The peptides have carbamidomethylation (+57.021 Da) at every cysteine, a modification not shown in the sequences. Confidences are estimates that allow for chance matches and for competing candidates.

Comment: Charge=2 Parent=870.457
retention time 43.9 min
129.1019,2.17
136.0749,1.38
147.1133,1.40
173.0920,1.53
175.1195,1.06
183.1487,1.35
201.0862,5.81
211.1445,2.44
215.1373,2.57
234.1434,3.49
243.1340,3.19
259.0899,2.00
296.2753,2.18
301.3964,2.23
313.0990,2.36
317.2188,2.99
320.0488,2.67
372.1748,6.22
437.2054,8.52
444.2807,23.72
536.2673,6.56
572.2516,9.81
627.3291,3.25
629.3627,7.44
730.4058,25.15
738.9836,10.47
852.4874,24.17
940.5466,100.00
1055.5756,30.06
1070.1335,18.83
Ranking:
  AELEEIDPITGQPISK	very high
Formula: C76H126N18O28 | Calculated mass: 1738.8989 Da | Matched intensity: 72% | Backbone bonds with an ion: 9 of 15 | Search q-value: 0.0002 | From protein: Uncharacterized protein (CHLRE_03g195200v5, A8IWN6) | Organism: Chlamydomonas reinhardtii | Neutral mass: 1738.899 Da | Order taken from the database: A1-E2, L3-E5, P8-I9, G11-Q12, P13-I14
Ion assignments:
| m/z | ion |
|---|---|
| 940.5466 | y9 |
| 1055.5756 | y10 |
| 730.4058 | y7 |
| 444.2807 | y4 |
| 572.2516 | b5 |
| 629.3627 | y6 |
| 372.1748 | internal-ELE |
| 201.0862 | b2 |
| 234.1434 | y2 |
| 243.1340 | internal-EL |
| 215.1373 | internal-IT |
| 211.1445 | internal-PI |
| 129.1019 | y1-H2O |
| 259.0899 | internal-EE |
| 173.0920 | a2 |
| 147.1133 | y1 |
| 183.1487 | internal-PI-CO |

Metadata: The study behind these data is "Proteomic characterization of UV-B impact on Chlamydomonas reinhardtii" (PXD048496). Sample from Chlamydomonas reinhardtii. Sample conditions: material: cells, membrane-enriched pellet; treatment: UV-B; time: 16 h; medium: High Salt Medium. The protease here was trypsin. Instrument for these spectra: Q Exactive HF.